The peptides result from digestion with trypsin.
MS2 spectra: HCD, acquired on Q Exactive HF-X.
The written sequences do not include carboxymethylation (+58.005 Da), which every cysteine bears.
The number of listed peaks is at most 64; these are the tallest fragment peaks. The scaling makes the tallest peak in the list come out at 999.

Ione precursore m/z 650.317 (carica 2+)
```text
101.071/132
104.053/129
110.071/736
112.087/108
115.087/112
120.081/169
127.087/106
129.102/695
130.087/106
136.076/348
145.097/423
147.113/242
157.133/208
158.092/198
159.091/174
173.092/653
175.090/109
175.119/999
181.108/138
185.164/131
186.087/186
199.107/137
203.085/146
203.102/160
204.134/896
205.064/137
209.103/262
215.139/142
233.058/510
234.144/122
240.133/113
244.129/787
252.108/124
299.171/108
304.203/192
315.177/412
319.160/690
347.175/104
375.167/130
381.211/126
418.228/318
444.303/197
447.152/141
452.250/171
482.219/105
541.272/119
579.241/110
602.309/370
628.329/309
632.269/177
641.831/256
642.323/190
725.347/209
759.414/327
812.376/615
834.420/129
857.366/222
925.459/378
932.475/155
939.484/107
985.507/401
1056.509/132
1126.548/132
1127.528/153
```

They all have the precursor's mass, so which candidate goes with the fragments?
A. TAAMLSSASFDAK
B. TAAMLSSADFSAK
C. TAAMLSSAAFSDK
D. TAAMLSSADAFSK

Answer: D
Per candidate, the matched b and y ions number 9 for A, 10 for B, 9 for C and 12 for D.

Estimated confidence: 99%
Peaks accounted for: immonium M 104.053, immonium F 120.081, y1-H2O 129.102, y1-NH3 130.087, a2 145.097, y1 147.113, b2 173.092, y2 234.144, b3 244.129, a4 347.175, b4 375.167, y3 381.211, y4 452.250, y7 725.347, y8 812.376, y9 925.459, y10 1056.509, y11 1127.528